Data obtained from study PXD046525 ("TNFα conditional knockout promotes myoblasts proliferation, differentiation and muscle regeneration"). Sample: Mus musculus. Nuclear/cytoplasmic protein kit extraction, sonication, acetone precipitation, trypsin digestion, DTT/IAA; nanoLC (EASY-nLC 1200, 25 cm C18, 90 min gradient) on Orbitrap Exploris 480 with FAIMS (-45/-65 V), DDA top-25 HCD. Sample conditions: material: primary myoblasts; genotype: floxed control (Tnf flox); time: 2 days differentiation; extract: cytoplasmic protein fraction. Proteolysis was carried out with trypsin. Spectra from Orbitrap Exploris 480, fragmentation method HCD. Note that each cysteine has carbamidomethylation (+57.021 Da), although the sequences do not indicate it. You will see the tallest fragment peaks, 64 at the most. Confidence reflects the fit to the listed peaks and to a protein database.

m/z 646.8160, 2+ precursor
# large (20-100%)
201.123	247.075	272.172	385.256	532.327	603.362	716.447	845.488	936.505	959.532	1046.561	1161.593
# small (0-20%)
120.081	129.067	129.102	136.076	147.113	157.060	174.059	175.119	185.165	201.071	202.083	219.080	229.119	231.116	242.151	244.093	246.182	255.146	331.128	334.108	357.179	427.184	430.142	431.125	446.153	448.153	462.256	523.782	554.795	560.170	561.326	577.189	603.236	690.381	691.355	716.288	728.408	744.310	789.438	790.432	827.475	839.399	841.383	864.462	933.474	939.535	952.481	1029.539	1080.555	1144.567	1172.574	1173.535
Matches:
#1 MDSNELAFIPR (confidence 90%)
Modified residues: none
Calculated mass: 1291.6231 Da
Precursor mass error: -4.3 ppm
Share of listed intensity explained: 72%
Cleavages seen: 10 of 10
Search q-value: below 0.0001
Organism: Mus musculus
Neutral mass: 1291.617 Da
Explained peaks: 175.119 = y1, 272.172 = y2, 385.256 = y3, 532.327 = y4, 603.362 = y5, 716.447 = y6, 845.488 = y7, 959.532 = y8, 1046.561 = y9, 523.782 = y9 2+, 1161.593 = y10, 247.075 = b2, 334.108 = b3, 448.153 = b4, 577.189 = b5, 255.146 = y2-NH3, 827.475 = y7-H2O, 1029.539 = y9-NH3, 1144.567 = y10-NH3, 430.142 = b4-H2O, 431.125 = b4-NH3, 560.170 = b5-NH3, 219.080 = a2, 202.083 = internal-SN, 244.093 = internal-NE, 331.128 = internal-SNE, 357.179 = internal-NEL, 446.153 = internal-DSNE, 120.081 = Imm-F